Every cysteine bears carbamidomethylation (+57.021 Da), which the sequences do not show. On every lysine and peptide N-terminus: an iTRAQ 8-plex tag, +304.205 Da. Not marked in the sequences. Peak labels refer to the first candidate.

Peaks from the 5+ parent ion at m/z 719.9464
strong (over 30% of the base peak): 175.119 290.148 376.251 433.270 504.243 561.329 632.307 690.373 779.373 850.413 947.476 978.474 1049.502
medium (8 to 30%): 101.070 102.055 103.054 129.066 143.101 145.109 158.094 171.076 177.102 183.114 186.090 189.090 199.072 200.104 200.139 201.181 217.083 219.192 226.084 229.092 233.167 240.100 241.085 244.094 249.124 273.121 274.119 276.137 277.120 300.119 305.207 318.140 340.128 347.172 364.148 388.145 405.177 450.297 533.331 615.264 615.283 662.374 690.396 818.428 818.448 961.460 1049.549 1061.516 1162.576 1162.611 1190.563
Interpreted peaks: 175.12 is y1 +R | 290.15 is y2 +D | 405.18 is y3 +D | 504.24 is y4 +V | 632.31 is y5 +Q | 779.37 is y6 +F | 850.41 is y7 +A | 978.47 is y8 +Q | 1049.50 is y9 +A | 1162.58 is y10 +L | 376.25 is b1 +A | 433.27 is b2 +G | 561.33 is b3 +Q | 690.37 is b4 +E | 818.43 is b5 +Q | 947.48 is b6 +E | 1061.52 is b7 +N | 1190.56 is b8 +E | 158.09 is y1-NH3 | 273.12 is y2-NH3 | 388.15 is y3-NH3 | 615.28 is y5-NH3 | 533.33 is a3 | 199.07 is int SE-H2O | 200.10 is int AQ | 217.08 is int SE | 226.08 is int EN-H2O | 229.09 is int GGN | 244.09 is int EN | 249.12 is int FT | 276.14 is int FQ | 277.12 is int EF | 347.17 is int QAF | 364.15 is int SEF | 101.07 is immonium Q | 102.06 is immonium E
Putative IDs: {"AGQEQENEGGNIFSGFTSEFLAQAFQVDDR": 0.99}
Elemental formula: C149[13C]7H231N42[15N]O55
Precursor mass error: +4.2 ppm
Matched intensity: 72%
Backbone bonds with an ion: 18 of 29
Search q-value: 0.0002

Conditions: The analysed material came from Arachis hypogaea. Protein cleavage by trypsin. The data come from TripleTOF 5600.